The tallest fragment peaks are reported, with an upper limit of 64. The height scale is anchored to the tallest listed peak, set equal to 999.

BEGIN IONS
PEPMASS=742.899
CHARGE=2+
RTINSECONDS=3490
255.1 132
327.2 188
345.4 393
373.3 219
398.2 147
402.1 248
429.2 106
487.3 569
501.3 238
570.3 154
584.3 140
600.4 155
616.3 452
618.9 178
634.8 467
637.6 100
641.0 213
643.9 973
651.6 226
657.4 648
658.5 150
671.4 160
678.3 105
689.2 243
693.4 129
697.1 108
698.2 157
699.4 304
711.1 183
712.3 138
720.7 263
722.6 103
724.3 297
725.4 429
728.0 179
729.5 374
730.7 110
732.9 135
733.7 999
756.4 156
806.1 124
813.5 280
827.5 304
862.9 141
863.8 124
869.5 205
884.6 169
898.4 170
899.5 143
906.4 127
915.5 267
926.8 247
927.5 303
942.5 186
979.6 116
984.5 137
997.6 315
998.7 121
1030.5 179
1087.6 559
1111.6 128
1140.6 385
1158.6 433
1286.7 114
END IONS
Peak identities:
mz,ion
733.7,parent-H2O^2
643.9,y12^2
1087.6,y10
616.3,y6
1158.6,y11
345.4,y3
1140.6,b11
729.5,y7
915.5,y8
501.3,y5
869.5,b8
327.2,b3
1030.5,y9
898.4,y8-NH3
756.4,b7
570.3,b6
398.2,b4
984.5,b9
693.4,y13^2
1286.7,y12
730.7,y7+i
Best hit: VVQAGDWIDGVGLR, secure, 99%
Mods: none | Molecular formula: C66H105N19O20 | Explained intensity: 42%

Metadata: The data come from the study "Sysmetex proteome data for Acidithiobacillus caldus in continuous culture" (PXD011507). The sample was obtained from Acidithiobacillus caldus. Protein cleavage by trypsin. Setup: LTQ Orbitrap Elite, CID. Fragment masses are of low resolution, good to about 0.5 m/z.